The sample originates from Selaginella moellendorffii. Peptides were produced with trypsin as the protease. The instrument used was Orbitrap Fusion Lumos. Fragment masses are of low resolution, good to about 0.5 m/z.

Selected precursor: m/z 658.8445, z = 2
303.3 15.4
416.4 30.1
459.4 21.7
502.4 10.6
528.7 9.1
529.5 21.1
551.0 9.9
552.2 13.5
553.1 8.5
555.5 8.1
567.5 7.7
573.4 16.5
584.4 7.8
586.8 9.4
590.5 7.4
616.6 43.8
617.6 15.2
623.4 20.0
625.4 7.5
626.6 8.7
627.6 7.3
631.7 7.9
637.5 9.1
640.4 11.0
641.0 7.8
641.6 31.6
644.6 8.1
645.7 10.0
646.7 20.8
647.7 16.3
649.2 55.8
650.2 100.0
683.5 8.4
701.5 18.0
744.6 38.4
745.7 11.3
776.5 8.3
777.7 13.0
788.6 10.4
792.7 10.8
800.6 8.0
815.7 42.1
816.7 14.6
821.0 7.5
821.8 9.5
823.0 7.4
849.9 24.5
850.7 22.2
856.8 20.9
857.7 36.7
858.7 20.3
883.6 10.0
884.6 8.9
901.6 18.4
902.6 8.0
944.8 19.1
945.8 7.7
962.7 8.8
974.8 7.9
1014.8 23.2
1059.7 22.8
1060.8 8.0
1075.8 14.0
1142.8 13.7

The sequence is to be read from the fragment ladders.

The precursor appears at m/z 658.8445 with charge 2+; its neutral mass is 1315.674 Da.

y fragments, read from the C-terminus, starting with one water and one proton (19.018):
y2 303.3: +284.3 = possibly F + H, or H + M(+15.99), or K/Q + R (order not shown)
y3 416.4: +113.1 = L/I
y4 529.5: +113.1 = L/I
y5 616.6: +87.1 = S
y6 744.6: +128.0 = K/Q
y7 815.7: +71.1 = A
y8 944.8: +129.1 = E
y9 1059.7: +114.9 = D
Mass difference, last y ion to MH+: 257.0 = possibly A + W, or E + K/Q, or R + T (order not shown)

b ions read from the N-terminal end; the starting point is a proton (1.007):
b(n) 502.4: +501.4 = an unresolved gap
b(n) 573.4: +71.0 = A
b(n) 701.5: +128.1 = K/Q
b(n) 788.6: +87.1 = S
b(n) 901.6: +113.0 = L/I
b(n) 1014.8: +113.2 = L/I
b(n) 1142.8: +128.0 = K/Q
Remainder from the last b ion to MH+ minus water: 155.9 = R

Result: [gap 257.0]DEA(K/Q)SLL(K/Q)R, incomplete where a mass is shown. Mass does not tell L from I, so L stands for either.

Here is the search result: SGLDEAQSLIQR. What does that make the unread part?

SGL weighs 257.138, for the gap of 257.0.
Whole peptide: calculated 1315.673 Da, measured 1315.674.

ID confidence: almost certain, 99%
Peak annotations: y2 at 303.3; y3 at 416.4; b5 at 502.4; y4 at 529.5; b6-18 at 555.5; b6 at 573.4; y5 at 616.6; y5 isotope at 617.6; p-18^2+ at 650.2; b7-18 at 683.5; b7 at 701.5; y6 at 744.6; y6 isotope at 745.7; b8 at 788.6; y7 at 815.7; y7 isotope at 816.7; b9-18 at 883.6; b9 at 901.6; b9 isotope at 902.6; y8 at 944.8; y8 isotope at 945.8; b10 at 1014.8; y9 at 1059.7; y9 isotope at 1060.8; b11 at 1142.8